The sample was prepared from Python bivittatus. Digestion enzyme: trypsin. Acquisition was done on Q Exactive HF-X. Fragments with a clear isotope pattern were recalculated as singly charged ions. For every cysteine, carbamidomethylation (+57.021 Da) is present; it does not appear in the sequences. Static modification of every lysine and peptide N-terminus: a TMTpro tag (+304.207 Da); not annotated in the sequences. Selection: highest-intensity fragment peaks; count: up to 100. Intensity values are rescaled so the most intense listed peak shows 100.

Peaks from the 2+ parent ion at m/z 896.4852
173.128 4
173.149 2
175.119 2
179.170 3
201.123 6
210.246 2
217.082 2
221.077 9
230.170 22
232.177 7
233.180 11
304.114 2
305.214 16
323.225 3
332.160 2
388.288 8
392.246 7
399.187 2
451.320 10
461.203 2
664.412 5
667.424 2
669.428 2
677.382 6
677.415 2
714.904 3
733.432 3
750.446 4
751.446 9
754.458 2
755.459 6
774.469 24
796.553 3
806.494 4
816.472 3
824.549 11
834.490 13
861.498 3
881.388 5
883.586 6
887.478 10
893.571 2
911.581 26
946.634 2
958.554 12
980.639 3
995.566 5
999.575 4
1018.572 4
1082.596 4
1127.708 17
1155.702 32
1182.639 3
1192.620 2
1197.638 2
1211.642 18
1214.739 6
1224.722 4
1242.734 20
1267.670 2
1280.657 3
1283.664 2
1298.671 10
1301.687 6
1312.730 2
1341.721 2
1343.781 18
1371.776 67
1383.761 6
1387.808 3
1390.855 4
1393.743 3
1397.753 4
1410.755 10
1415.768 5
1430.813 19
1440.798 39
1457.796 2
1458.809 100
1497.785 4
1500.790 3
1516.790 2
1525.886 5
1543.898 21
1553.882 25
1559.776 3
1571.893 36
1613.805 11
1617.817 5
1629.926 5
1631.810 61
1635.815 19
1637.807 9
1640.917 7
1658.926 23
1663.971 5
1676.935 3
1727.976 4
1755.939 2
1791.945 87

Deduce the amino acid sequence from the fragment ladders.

For precursor m/z 896.4852 and charge 2+: neutral mass 1790.956 Da.

b ions read from the N-terminal end; the starting point is a proton (1.007):
b1 392.246: +391.239 = S with the terminal +304.21
b2 824.549: +432.303 = K(+304.21)
b3 911.581: +87.032 = S
b5 1155.702: +244.121 = tentatively F + P, or L/I + M, order unknown
b6 1242.734: +87.032 = S
b7 1371.776: +129.042 = E
b8 1458.809: +87.033 = S
b9 1571.893: +113.084 = L/I
b10 1658.926: +87.033 = S
From the final b ion to the full peptide (MH+, water subtracted): 115.03 = D

Together the steps give SKS(244.121 Da)SESLSD, with each open stretch written as its mass. Any L could be I.

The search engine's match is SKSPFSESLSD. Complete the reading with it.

PF weighs 244.121, for the gap of 244.121.
Calculated mass 1790.955 Da; observed 1790.956 Da.

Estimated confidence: 99%
Peak identities: 173.128: SL-CO internal; 201.123: SL internal; 217.082: SE internal; 221.077: y(2); 304.114: SES internal; 305.214: intact tag; 332.160: SPF internal; 392.246: b(1); 461.203: PFSE internal; 677.382: b(7)-H2O^2; 796.553: a(2); 824.549: b(2); 881.388: y(8); 883.586: a(3); 887.478: precursor-H2O^2; 893.571: b(3)-H2O; 911.581: b(3); 1127.708: a(5); 1155.702: b(5); 1214.739: a(6); 1224.722: b(6)-H2O; 1242.734: b(6); 1343.781: a(7); 1371.776: b(7); 1430.813: a(8); 1440.798: b(8)-H2O; 1458.809: b(8); 1543.898: a(9); 1553.882: b(9)-H2O; 1571.893: b(9); 1640.917: b(10)-H2O; 1658.926: b(10)